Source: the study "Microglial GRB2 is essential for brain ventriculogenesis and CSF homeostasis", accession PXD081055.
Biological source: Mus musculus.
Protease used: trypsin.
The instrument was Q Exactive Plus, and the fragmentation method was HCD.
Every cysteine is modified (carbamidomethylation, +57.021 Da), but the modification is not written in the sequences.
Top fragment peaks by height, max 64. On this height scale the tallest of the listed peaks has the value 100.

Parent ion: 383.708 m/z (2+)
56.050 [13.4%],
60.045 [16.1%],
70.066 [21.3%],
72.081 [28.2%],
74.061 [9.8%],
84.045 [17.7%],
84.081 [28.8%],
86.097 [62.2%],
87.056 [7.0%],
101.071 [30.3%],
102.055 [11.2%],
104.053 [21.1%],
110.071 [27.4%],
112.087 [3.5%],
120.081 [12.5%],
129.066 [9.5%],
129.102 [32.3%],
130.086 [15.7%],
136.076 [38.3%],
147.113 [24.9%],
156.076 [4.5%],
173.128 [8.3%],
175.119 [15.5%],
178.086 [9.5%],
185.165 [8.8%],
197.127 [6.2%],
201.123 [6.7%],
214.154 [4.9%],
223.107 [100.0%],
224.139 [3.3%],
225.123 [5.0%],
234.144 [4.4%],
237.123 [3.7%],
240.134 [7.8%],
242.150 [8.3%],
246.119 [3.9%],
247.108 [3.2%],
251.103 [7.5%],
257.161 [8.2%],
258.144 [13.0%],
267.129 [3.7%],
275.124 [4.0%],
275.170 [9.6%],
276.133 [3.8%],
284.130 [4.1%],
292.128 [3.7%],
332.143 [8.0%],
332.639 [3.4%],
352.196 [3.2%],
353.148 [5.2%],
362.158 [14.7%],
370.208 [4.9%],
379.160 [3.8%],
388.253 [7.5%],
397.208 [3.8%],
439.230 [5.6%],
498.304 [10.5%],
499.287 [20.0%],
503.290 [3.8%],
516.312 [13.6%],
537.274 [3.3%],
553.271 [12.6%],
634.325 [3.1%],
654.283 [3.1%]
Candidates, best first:
1. AGQLSYK	outside chance, 35%
Measured neutral mass: 765.401 Da
Interpreted peaks: immonium L/I = 86.097; immonium Y = 136.076; y1-H2O = 129.102; a2 = 101.071; immonium K-NH3 = 84.081; y1 = 147.113; immonium Q-NH3 = 84.045; immonium S = 60.045; y1-NH3 = 130.086; b2 = 129.066; b5-H2O = 439.230; b4 = 370.208; y3 = 397.208; b4-H2O = 352.196